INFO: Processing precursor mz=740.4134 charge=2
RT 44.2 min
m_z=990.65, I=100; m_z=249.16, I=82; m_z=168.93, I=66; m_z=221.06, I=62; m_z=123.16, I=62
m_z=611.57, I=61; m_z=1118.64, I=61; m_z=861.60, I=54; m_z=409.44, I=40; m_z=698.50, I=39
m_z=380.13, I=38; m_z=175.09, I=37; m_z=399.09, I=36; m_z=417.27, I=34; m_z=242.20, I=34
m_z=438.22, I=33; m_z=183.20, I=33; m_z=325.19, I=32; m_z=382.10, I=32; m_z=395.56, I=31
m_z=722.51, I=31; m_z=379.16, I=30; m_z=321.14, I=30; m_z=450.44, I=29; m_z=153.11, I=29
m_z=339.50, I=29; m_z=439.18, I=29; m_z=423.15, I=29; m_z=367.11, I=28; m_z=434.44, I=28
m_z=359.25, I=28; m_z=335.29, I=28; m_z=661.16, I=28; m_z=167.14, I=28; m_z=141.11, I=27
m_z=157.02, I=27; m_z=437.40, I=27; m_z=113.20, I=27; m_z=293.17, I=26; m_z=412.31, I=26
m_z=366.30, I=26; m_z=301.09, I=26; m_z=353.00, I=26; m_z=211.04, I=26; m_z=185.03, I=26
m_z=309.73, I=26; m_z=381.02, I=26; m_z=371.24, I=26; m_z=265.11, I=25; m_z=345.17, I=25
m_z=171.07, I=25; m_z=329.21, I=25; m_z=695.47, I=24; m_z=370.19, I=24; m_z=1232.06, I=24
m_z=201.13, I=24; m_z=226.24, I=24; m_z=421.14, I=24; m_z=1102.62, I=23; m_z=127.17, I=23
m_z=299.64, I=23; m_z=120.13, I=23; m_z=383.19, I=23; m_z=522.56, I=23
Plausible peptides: {"TFIQEYSPILIR": "99%"}
Mods: none
Molecular formula: C70H110N16O19
Precursor error: -0.7 ppm
Protein: Transcription-repair-coupling factor (mfd, P57381)
Location: 453-464
Precursor neutral mass: 1478.812 Da
Stretches of unproven order: T1-F2, P8-I11
Peak assignments: 990.65 [y8] | 249.16 [b2] | 221.06 [a2] | 611.57 [y5] | 1118.64 [y9] | 861.60 [y7] | 698.50 [y6] | 175.09 [y1] | 120.13 [imm. F]

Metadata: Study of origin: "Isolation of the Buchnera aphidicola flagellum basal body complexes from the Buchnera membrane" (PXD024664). The sample comes from Buchnera aphidicola str. APS (Acyrthosiphon pisum). Buchnera cells isolated from pea aphids, lysed (lysozyme, EDTA, Triton, DNase), pH 10, 5000g spins, 30,000g pellet in TET buffer; SDS-PAGE bands excised; C18 nanoLC-MS/MS on Orbitrap Fusion, HCD; SEQUEST/Proteome Discoverer. Sample conditions: strain: APS (symbiont of Acyrthosiphon pisum); material: Buchnera cells isolated from pea aphids; host: Acyrthosiphon pisum line LSR1, 4th instar. Protein digestion was performed with trypsin. Instrument used: Orbitrap Fusion. MS2 resolution: low (0.5 m/z tolerance).